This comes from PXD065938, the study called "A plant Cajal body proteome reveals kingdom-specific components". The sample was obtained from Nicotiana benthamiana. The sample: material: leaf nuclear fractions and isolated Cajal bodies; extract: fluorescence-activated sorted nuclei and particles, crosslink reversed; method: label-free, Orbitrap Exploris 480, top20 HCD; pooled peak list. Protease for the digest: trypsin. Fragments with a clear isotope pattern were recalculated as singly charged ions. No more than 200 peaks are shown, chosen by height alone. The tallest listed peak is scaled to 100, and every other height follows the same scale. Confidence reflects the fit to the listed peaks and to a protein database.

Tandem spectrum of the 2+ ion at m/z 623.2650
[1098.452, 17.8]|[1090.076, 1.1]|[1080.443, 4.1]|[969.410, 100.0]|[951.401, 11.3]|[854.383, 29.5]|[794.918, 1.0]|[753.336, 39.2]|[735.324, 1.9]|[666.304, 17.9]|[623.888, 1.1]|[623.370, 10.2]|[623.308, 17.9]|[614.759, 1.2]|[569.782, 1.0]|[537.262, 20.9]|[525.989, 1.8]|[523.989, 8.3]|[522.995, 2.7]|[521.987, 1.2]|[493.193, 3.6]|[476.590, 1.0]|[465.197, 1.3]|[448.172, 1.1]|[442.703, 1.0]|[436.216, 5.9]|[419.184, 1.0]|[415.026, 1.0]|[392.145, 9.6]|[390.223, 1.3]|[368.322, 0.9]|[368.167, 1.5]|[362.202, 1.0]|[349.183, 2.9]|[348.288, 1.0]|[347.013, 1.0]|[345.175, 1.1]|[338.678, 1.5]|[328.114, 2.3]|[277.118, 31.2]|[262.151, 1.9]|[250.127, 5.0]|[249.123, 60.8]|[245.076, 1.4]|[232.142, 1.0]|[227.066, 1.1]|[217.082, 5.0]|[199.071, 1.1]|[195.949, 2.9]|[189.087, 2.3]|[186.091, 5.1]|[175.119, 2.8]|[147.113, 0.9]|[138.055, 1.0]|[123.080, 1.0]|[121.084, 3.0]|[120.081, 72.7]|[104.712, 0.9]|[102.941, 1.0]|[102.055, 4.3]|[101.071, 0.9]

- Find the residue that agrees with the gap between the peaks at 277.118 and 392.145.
  The spacing of 115.027 matches aspartate (D), whose residue mass is 115.027.

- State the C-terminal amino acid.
  It is arginine (R).

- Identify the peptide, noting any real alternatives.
  FEDTSETSSSR (confidence 99%)

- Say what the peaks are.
  imm(E) at 102.06; imm(F) at 120.08; imm(F) isotope at 121.08; y1+ at 175.12; int. TS at 189.09; int. DT-H2O at 199.07; int. DT at 217.08; int. ED-H2O at 227.07; int. ED at 245.08; a2+ at 249.12; a2+ isotope at 250.13; y2+ at 262.15; b2+ at 277.12; y3+ at 349.18; y7-H2O++ at 368.17; b3+ at 392.15; y4-NH3+ at 419.18; y4+ at 436.22; a4+ at 465.20; b4+ at 493.19; y5+ at 537.26; y6+ at 666.30; y7-H2O+ at 735.32; y7+ at 753.34; y8+ at 854.38; y9-H2O+ at 951.40; y9+ at 969.41; y10-H2O+ at 1080.44; y10+ at 1098.45

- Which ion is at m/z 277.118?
  m/z 277.118 is due to b2+, that is, the first 2 residues (FE), charge 1+.

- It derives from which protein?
  Protein argonaute 4-like (LOC104233311, A0A1U7X5P4, Nicotiana sylvestris), residues 868 to 878; number of other genes with the same peptide: 2.

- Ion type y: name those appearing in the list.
  y1, y2, y3, y4, y5, y6, y7, y8, y9 and y10.